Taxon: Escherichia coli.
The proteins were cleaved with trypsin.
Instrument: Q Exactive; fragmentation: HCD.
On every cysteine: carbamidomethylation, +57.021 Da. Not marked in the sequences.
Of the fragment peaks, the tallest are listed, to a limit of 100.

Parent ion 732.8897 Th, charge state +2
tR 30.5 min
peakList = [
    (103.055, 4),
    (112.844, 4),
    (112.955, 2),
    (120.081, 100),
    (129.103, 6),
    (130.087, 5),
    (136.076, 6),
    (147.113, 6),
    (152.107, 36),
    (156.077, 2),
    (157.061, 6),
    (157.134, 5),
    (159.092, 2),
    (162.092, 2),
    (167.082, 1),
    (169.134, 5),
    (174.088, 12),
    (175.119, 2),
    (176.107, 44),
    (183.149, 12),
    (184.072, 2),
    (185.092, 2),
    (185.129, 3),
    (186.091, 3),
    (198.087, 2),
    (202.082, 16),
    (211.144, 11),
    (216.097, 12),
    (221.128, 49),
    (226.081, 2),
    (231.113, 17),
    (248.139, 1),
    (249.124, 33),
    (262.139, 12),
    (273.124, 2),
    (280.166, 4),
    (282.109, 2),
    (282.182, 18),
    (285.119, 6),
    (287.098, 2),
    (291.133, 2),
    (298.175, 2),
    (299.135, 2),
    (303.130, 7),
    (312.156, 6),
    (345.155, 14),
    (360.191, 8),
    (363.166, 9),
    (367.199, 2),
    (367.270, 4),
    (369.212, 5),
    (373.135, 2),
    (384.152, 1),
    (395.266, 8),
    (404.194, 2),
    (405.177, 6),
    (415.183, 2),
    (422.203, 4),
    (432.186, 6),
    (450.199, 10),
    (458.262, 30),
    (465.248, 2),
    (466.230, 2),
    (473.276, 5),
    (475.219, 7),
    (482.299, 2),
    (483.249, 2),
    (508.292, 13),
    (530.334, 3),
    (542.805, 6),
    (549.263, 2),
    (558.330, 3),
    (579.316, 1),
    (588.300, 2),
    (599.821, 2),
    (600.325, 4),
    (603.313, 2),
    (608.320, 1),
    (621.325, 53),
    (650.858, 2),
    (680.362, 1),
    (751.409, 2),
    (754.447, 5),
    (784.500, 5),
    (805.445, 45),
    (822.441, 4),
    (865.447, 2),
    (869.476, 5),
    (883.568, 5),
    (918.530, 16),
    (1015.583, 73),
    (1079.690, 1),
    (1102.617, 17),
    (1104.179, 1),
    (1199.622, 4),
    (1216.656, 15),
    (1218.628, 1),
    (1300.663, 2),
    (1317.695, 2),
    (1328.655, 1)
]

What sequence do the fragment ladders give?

The precursor's neutral mass is 1463.765 Da, given m/z 732.8897 and charge 2+.

y series, read from the C-terminus, starting from water plus a proton (19.018):
y1 147.113: +128.095 = K
y2 262.139: +115.026 = D
y 458.262: +196.123 = tentatively P + V, order unknown
y 621.325: +163.063 = Y
y 805.445: +184.120 = tentatively A + L/I, order unknown
y 918.530: +113.085 = L/I
y 1015.583: +97.053 = P
y 1102.617: +87.034 = S
y 1216.656: +114.039 = N
y 1317.695: +101.039 = T
Step from the final y ion to the whole peptide (MH+): 147.08 = F

Start at 1.007 (a proton) and follow the b series from the N-terminus:
b2 249.124: +248.117 = tentatively F + T, order unknown
b3 363.166: +114.042 = N
b4 450.199: +87.033 = S

What the steps support is FTNSPL(184.120 Da)Y(196.123 Da)DK; they leave the rest open. Mass does not tell L from I, so L stands for either.

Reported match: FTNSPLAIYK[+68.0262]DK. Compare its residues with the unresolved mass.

AI weighs 184.121, for the gap of 184.120.
K[+68.0262] weighs 196.121, for the gap of 196.123.
Total: 1463.766 Da calculated, 1463.765 Da from the precursor.

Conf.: 0.99
Assignments:
| m/z | ion |
|---|---|
| 120.081 | Imm-F |
| 129.103 | y1-H2O |
| 130.087 | y1-NH3 |
| 136.076 | Imm-Y |
| 147.113 | y1 |
| 157.134 | internal LA-CO |
| 167.082 | internal SP-H2O |
| 174.088 | internal NS-CO |
| 183.149 | internal PL-CO |
| 184.072 | internal NS-H2O |
| 185.092 | internal SP |
| 185.129 | internal LA |
| 198.087 | internal TN-H2O |
| 202.082 | internal NS |
| 211.144 | internal PL |
| 216.097 | internal TN |
| 221.128 | a2 |
| 231.113 | b2-H2O |
| 249.124 | b2 |
| 262.139 | y2 |
| 280.166 | internal SPL-H2O |
| 282.182 | internal PLA |
| 285.119 | internal TNS-H2O |
| 298.175 | internal SPL |
| 299.135 | internal NSP |
| 303.130 | internal TNS |
| 312.156 | internal K[+68.0262]D |
| 345.155 | b3-H2O |
| 360.191 | internal YK[+68.0262] |
| 363.166 | b3 |
| 369.212 | internal SPLA |
| 395.266 | internal PLAI |
| 422.203 | a4 |
| 432.186 | b4-H2O |
| 450.199 | b4 |
| 458.262 | y3 |
| 473.276 | internal IYK[+68.0262] |
| 475.219 | internal YK[+68.0262]D |
| 508.292 | y8++ |
| 542.805 | y9-H2O++ |
| 558.330 | internal PLAIY |
| 588.300 | internal IYK[+68.0262]D |
| 599.821 | y10-H2O++ |
| 600.325 | y10-NH3++ |
| 603.313 | y4-H2O |
| 621.325 | y4 |
| 754.447 | internal PLAIYK[+68.0262] |
| 805.445 | y6 |
| 918.530 | y7 |
| 1015.583 | y8 |
| 1102.617 | y9 |
| 1199.622 | y10-NH3 |
| 1216.656 | y10 |
| 1300.663 | b11-H2O |
| 1317.695 | y11 |